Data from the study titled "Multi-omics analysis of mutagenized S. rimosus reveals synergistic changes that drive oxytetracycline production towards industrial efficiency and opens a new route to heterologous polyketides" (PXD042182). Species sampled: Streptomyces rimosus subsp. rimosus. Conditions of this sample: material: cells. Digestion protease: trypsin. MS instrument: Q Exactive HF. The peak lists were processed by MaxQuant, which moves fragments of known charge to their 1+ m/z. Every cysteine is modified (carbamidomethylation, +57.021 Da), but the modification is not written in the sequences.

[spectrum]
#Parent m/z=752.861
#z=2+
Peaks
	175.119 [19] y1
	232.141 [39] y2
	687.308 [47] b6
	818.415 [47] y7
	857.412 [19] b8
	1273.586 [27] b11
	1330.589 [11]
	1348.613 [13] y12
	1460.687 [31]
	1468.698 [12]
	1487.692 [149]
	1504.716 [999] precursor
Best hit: RTGQEDVAWTEGR - probable, 90%
Mods: none
Molecular formula: C62H97N21O23
Intensity explained: 86%
Backbone bonds with an ion: 5 of 12
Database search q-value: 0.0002
Precursor neutral mass: 1503.707 Da